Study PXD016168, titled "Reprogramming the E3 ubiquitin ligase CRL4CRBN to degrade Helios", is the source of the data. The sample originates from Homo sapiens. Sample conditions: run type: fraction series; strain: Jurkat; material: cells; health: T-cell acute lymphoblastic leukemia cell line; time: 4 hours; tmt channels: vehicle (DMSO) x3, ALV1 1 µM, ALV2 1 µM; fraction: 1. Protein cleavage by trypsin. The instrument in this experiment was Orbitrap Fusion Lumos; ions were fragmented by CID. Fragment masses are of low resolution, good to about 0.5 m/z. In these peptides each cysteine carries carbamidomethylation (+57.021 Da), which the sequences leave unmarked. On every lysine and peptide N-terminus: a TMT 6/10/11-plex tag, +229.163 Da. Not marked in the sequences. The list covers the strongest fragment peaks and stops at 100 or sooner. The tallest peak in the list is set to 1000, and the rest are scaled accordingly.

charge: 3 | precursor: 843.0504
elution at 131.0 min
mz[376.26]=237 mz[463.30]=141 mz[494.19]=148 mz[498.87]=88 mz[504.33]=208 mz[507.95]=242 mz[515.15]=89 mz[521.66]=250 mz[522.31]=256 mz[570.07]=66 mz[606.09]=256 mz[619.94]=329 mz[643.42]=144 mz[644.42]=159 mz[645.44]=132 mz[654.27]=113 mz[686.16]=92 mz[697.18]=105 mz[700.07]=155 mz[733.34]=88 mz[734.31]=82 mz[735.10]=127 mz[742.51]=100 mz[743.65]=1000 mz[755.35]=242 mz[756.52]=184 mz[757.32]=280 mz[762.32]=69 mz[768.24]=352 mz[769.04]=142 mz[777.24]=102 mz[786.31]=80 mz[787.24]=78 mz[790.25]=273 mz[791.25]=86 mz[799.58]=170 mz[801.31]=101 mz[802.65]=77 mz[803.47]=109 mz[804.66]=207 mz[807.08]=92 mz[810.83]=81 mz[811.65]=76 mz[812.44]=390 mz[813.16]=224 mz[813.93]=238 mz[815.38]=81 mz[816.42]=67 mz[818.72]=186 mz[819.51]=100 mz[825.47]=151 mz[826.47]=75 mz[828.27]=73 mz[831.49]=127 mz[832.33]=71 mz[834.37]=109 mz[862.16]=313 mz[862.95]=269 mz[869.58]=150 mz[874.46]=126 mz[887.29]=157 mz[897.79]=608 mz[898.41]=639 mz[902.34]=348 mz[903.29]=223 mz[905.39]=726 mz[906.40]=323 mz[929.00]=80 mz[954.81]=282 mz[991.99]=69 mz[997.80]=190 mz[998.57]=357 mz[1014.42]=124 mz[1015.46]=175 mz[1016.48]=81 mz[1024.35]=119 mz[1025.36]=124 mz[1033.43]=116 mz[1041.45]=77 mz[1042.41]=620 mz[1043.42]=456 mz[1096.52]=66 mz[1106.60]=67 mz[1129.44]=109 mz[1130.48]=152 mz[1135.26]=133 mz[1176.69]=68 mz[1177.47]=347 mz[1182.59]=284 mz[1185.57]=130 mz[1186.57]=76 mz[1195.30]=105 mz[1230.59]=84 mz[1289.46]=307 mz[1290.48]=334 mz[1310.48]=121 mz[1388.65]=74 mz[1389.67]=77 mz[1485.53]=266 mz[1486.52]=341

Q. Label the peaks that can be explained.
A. y4 494.19, b7^2 521.66, b8^2 570.07, b9^2 619.94, y5 654.27, b10^2 700.07, y12^2 743.65, y6 755.35, b11^2 757.32, a5 762.32, b5 790.25, b5 iso1 791.25, y14^2 869.58, b6-H2O or b13^2 887.29, y7 902.34, y7 iso1 903.29, b6 905.39, b6 iso1 906.40, a7 1014.42, y8 1015.46, y8 iso1 1016.48, b7 1042.41, b7 iso1 1043.42, y9 1129.44, b18^2 1177.47, y10 1289.46, y11 1388.65, y11 iso1 1389.67, y12 1485.53

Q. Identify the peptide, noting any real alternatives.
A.
#1 SAWSEDHPVCNLFTCGFDR, probability 0.99

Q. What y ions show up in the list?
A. y4, y5, y6, y7, y8, y9, y10, y11, y12 and y14.

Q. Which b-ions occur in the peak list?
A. b5, b6, b7, b8, b9, b10, b11 and b18.

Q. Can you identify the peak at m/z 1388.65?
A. The peak at m/z 1388.65 is assigned to y11, which represents the last 11 residues (VCNLFTCGFDR), charge 1+.

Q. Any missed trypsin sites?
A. None present.